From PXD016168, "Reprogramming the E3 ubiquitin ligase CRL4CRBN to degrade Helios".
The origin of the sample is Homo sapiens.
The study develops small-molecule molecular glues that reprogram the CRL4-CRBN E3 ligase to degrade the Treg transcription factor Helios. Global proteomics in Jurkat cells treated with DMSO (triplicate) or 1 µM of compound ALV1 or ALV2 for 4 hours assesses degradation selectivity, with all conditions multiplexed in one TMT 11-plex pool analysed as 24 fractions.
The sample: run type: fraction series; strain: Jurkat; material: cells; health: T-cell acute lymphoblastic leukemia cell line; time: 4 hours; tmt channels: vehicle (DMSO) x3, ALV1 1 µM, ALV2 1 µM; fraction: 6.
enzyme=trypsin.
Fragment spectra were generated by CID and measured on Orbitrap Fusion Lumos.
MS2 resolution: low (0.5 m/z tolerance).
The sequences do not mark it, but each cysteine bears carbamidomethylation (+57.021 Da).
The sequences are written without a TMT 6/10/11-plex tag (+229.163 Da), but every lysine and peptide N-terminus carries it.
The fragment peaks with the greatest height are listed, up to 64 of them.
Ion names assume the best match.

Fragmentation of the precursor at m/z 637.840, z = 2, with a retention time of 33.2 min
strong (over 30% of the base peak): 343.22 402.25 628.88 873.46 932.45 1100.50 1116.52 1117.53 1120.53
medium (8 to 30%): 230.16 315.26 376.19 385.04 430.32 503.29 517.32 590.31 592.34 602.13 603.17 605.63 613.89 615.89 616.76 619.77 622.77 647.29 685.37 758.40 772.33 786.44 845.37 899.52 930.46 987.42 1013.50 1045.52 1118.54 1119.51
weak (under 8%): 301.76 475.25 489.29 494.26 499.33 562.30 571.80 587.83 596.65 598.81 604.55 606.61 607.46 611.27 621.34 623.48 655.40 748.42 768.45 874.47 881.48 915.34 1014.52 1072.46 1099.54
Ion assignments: y4 = 402.25 | y7 +GPE = 685.37 | y8 +S = 772.33 | y9 +C = 932.45 | b1 +L = 343.22 | b2 +C = 503.29 | b3 +S = 590.31 | b4 +G = 647.29 | b6 +PE = 873.46 | b7 +G = 930.46 | b8 +G = 987.42 | b9 +L = 1100.50 | y6-NH3 = 611.27 | y9-NH3 = 915.34 | a1 = 315.26 | a2 = 475.25 | a3 = 562.30 | precursor-H2O(2+) = 628.88 | b6+i = 874.47
Top hit: LCSGPEGGLR
Probability correct: 99%
Bonds covered: 8 of 9
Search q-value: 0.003
Stretches of unproven order: P5-E6